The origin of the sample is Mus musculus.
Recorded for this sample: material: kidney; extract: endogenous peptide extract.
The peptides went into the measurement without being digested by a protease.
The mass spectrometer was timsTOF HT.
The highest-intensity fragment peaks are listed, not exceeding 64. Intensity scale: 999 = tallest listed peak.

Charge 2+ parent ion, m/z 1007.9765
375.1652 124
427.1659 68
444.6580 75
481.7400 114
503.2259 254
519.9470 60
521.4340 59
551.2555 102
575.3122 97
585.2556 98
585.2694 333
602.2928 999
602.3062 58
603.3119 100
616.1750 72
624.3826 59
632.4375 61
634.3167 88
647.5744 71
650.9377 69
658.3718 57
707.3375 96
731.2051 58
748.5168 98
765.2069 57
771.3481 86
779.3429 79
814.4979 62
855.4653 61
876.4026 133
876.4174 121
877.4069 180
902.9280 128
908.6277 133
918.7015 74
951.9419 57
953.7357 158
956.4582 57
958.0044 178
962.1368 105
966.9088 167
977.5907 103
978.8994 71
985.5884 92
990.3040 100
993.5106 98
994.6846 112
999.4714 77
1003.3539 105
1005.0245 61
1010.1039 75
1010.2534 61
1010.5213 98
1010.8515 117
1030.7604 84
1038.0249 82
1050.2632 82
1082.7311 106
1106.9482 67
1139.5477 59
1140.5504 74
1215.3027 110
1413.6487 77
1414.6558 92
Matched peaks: {"551.26": "y6", "779.34": "y8 +PM", "876.40": "y9 +P", "1413.65": "y16", "707.34": "y16^2", "375.17": "b3 +NPY", "503.23": "b4 +Q", "602.29": "b5 +V", "1139.55": "b12", "585.27": "b5-NH3", "999.47": "precursor-NH3^2", "1140.55": "b12 M+1", "1414.66": "y16 M+1"}
What it could be:
1. NPYQVPSGPAGAPPMPGGPHS, probability 0.90
Mods: none | Molecular formula: C89H131N25O27S | Monoisotopic mass: 2013.9367 Da | Intensity explained: 35% | Bonds covered: 6 of 20 | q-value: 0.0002 | Species: Mus musculus | Order not shown by the fragments: N1-Y3, P6-A12, P14-M15, P16-S21